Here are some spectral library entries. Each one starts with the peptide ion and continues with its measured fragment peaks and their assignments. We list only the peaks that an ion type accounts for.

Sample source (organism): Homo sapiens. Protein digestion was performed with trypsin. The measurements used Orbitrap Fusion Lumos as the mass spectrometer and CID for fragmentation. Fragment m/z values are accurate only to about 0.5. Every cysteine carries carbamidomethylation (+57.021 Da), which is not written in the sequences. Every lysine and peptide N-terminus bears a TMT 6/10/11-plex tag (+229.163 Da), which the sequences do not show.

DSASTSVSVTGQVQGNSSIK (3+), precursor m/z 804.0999
(376.28 : 53.4) "y1"
(489.45 : 23.7) "y2"
(576.43 : 25.0) "y3"
(582.86 : 19.7) "b10++"
(602.28 : 7.7) "b11-H2O++"
(663.42 : 17.0) "y4 or a5"
(674.27 : 8.5) "y11++"
(716.01 : 6.8) "b13-H2O++"
(724.20 : 7.3) "y12++"
(724.93 : 100.0) "b13++"
(767.53 : 8.1) "y13++"
(777.61 : 13.2) "y5"
(780.14 : 9.4) "b14-H2O++"
(789.12 : 6.8) "b14++"
(834.52 : 42.7) "y6"
(877.53 : 40.8) "b7"
(918.06 : 54.7) "b17++"
(945.63 : 10.2) "y7-NH3 or y17-H2O++"
(952.75 : 17.2) "b18-H2O++"
(961.54 : 8.7) "b18++"
(962.62 : 46.3) "y7"
(964.61 : 11.5) "b8"
(1009.10 : 62.0) "b19-H2O++"
(1018.18 : 10.7) "b19++"
(1061.72 : 11.2) "y8"
(1063.67 : 43.3) "b9"
(1164.64 : 18.3) "b10"
(1349.83 : 13.9) "b12"
(1448.91 : 14.7) "b13"
Confidence in the match: 0.99

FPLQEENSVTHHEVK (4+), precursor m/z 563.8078
(376.29 : 12.5) "y1"
(377.27 : 36.9) "b1"
(378.29 : 8.9) "b1 isotope"
(427.52 : 11.5) "y9+++"
(470.51 : 9.4) "y10+++"
(475.41 : 13.0) "y2"
(490.51 : 24.2) "y6++"
(513.57 : 16.4) "y11+++"
(540.08 : 25.2) "y7++"
(544.49 : 21.7) "b7++"
(583.69 : 37.9) "y8++"
(587.48 : 63.8) "b3"
(640.74 : 100.0) "y9++"
(704.82 : 22.9) "y10++"
(715.49 : 26.5) "b4"
(716.46 : 14.0) "b4 isotope"
(769.37 : 22.9) "y11++"
(844.58 : 10.1) "b5"
Confidence in the match: 0.99

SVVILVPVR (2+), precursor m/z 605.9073
(317.23 : 22.5) "b1"
(354.25 : 29.6) "y3-NH3"
(371.26 : 26.7) "y3"
(398.45 : 48.8) "y7++ or b2-H2O"
(416.33 : 28.3) "b2"
(515.36 : 44.8) "b3"
(583.49 : 28.1) "y5"
(597.06 : 79.2) "p-H2O++"
(628.53 : 46.4) "b4"
(696.58 : 36.2) "y6"
(741.58 : 74.5) "b5"
(795.58 : 46.9) "y7"
(840.67 : 100.0) "b6"
(894.72 : 35.0) "y8"
Confidence in the match: 0.99

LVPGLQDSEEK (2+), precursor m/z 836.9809
(315.31 : 17.4) "a1"
(343.32 : 80.4) "b1"
(376.30 : 18.0) "y1"
(414.38 : 19.4) "a2"
(442.38 : 100.0) "b2"
(443.36 : 39.9) "b2 isotope"
(505.39 : 23.6) "y2"
(616.78 : 34.2) "y9++"
(721.43 : 64.1) "y4"
(722.45 : 37.5) "y4 isotope"
(828.83 : 44.5) "p-NH3++"
(952.57 : 24.4) "b7"
(1231.75 : 96.9) "y9"
(1330.84 : 16.1) "y10"
Confidence in the match: 0.99